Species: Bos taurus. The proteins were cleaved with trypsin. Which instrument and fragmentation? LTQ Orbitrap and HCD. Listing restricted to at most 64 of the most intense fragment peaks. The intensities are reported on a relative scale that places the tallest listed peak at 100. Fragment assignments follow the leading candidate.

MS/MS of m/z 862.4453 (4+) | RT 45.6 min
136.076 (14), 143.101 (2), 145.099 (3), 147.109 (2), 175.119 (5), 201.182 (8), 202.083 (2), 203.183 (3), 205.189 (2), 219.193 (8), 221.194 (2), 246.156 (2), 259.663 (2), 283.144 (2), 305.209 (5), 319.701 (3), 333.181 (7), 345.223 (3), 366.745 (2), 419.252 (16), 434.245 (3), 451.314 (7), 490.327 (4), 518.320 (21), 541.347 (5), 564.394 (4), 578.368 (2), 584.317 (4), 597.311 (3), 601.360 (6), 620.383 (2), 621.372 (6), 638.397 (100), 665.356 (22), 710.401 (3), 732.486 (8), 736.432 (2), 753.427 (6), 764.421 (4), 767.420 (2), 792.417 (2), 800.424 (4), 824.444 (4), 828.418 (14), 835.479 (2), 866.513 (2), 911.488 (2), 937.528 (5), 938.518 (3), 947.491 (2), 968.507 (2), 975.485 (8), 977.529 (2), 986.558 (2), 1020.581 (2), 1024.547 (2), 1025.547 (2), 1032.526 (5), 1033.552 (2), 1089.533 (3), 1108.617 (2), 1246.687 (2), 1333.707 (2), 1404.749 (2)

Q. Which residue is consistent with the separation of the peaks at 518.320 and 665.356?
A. Peak-to-peak difference 147.036; matches methionine (M) with oxidation, residue mass 147.035.

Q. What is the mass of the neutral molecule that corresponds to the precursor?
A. Computed: 3445.752 Da. Method: (m/z − 1.00728) × 4.

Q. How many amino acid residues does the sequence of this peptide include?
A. 26 residues long.

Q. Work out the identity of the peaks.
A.
175.119	y1
246.156	y2
345.223	y3
541.347	y5
638.397	y6
319.701	y6^2
753.427	y7
866.513	y8
1108.617	y10
835.479	y12^2
419.252	b1
518.320	b2
665.356	b3
828.418	b4
975.485	b5
1032.526	b6
1089.533	b7
621.372	y6-17
977.529	y9-17
601.360	b3-64
764.421	b4-64
911.488	b5-64
968.507	b6-64
490.327	a2
800.424	a4
947.491	a5
202.083	internal NS
136.076	immonium Y

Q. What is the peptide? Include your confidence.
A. (itraq8)-NVM(ox)YFGGNSDASTIK(itraq8)ENQIDPPVVAR
Confidence in the match: 99%

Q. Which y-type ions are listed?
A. y1, y2, y3, y5, y6, y7, y8, y10 and y12.

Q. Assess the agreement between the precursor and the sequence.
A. The calculated m/z comes out at 862.4513, for an error of -7.0 ppm.

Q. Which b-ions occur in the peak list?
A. b1, b2, b3, b4, b5, b6 and b7.

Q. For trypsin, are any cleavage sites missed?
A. No cut occurred after K15, so the count is 1.